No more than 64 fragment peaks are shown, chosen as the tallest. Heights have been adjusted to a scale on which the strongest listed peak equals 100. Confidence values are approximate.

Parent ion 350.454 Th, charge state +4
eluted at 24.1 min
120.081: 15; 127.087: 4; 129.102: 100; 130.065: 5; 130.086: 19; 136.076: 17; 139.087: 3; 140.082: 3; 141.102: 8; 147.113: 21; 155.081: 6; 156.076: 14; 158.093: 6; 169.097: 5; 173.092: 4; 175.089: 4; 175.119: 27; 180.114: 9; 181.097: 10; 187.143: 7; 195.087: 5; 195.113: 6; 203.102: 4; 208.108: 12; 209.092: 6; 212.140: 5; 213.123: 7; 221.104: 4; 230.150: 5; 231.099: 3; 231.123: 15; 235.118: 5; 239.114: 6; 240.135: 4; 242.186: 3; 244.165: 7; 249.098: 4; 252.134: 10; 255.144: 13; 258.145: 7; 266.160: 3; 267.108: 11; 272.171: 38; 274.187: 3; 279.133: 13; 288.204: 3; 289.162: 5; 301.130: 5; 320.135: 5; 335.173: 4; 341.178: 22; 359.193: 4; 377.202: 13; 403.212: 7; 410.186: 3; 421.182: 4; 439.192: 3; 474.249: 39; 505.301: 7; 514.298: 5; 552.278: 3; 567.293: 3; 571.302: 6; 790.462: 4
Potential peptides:
1. LTKHEATLKTEK, probability 90%
Modified residues: none
Calculated mass: 1397.7878 Da
Bond coverage: 4 of 11
Fragment assignments: 129.102 -> y1-H2O; 147.113 -> y1; 130.086 -> y1-NH3; 377.202 -> y3; 505.301 -> y4; 258.145 -> y2-H2O; 187.143 -> a2; 359.193 -> y3-H2O; 790.462 -> y7

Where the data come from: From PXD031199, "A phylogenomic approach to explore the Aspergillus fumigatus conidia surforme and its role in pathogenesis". Conditions of this sample: material: conidial surface peptides (trypsin shaving); medium: potato dextrose agar. The peptides come from proteins digested with trypsin. MS used: Q Exactive HF.